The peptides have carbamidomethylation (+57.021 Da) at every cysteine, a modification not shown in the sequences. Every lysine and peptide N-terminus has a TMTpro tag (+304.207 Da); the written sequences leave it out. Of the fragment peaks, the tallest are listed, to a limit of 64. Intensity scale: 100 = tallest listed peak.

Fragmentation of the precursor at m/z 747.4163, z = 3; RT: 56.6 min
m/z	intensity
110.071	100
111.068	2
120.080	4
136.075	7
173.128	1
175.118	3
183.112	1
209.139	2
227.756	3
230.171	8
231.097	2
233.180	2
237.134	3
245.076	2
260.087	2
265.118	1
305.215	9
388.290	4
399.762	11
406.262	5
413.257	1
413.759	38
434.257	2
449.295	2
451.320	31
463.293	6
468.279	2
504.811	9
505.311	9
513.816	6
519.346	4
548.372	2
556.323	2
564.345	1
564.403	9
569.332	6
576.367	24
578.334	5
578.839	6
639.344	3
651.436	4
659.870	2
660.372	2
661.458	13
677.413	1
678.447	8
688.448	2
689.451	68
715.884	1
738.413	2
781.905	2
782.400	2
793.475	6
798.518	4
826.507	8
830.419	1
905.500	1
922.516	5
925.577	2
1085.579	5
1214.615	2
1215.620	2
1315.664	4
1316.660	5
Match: TIGLHVTEYEDNLK (99%)
Mods: only the fixed ones
Elemental formula: C88[13C]14H164N20[15N]4O31
Precursor mass error: -3.3 ppm
Explained intensity: 86%
Cleavages seen: 13 of 13
Protein match: Electron transfer flavoprotein-ubiquinone oxidoreductase, mitochondrial (ETFDH, Q16134)
Position in protein: 427-440
Taxon: Homo sapiens
Observed mass: 2239.227 Da
Order not fixed by the main ion series: none
Peak identities: 451.32 -> y1; 564.40 -> y2; 678.45 -> y3; 793.48 -> y4; 922.52 -> y5; 1085.58 -> y6; 1214.62 -> y7; 1315.66 -> y8; 406.26 -> b1; 519.35 -> b2; 576.37 -> b3; 689.45 -> b4; 826.51 -> b5; 413.76 -> b5++; 925.58 -> b6; 463.29 -> b6++; 513.82 -> b7++; 578.33 -> b8++; 659.87 -> b9++; 781.91 -> b11++; 504.81 -> b7-H2O++; 569.33 -> b8-H2O++; 830.42 -> b12-NH3++; 548.37 -> a3; 661.46 -> a4; 798.52 -> a5; 209.14 -> internal HV-CO; 231.10 -> internal TE; 237.13 -> internal HV; 245.08 -> internal ED; 110.07 -> Imm-H; 136.08 -> Imm-Y; 305.22 -> whole tag; 505.31 -> b7-H2O++ 13C; 578.84 -> b8++ 13C; 660.37 -> b9++ 13C; 782.40 -> b11++ 13C; 1215.62 -> y7 13C; 1316.66 -> y8 13C

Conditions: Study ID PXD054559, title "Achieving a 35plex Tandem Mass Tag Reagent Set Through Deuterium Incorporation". The sample was sourced from Homo sapiens. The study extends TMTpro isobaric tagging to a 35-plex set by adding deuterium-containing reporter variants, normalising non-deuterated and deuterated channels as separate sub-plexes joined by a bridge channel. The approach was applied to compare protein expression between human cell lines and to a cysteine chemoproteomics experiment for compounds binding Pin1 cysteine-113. The sample: material: cells. The proteins had been digested by trypsin. The data were collected using HCD fragmentation.